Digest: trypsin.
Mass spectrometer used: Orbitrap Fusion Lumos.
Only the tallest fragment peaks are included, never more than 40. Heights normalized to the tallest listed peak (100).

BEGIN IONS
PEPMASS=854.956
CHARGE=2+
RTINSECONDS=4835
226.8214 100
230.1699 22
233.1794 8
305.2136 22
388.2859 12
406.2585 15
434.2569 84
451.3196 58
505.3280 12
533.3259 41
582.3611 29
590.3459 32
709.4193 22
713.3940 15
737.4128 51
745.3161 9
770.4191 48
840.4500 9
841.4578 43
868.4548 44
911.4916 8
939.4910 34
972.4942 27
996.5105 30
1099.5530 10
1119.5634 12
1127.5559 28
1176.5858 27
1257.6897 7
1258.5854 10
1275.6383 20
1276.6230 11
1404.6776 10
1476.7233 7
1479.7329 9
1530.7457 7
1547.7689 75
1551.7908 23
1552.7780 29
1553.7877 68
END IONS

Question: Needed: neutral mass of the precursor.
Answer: Multiplying (m/z − 1.00728) by 2 gives a neutral mass of 1707.897 Da.

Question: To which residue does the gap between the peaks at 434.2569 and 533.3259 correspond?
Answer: They sit 99.0690 apart, and that matches valine (V) (residue mass 99.0684).

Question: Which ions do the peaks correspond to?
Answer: y1 = 451.3196 | y2 = 582.3611 | y3 = 713.3940 | y4 = 770.4191 | y5 = 841.4578 | y6 = 972.4942 | y7 = 1119.5634 | y8 = 1176.5858 | b1 = 434.2569 | b2 = 533.3259 | b3 = 590.3459 | b4 = 737.4128 | b5 = 868.4548 | b6 = 939.4910 | b7 = 996.5105 | b8 = 1127.5559 | b9 = 1258.5854 | a1 = 406.2585 | a2 = 505.3280 | a4 = 709.4193 | a6 = 911.4916 | a8 = 1099.5530 | cleaved tag = 305.2136

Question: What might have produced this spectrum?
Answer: [+304.2071]-EVGFMAGMMK[+304.2071]
Confidence: 99%

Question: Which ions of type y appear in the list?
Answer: y1, y2, y3, y4, y5, y6, y7 and y8.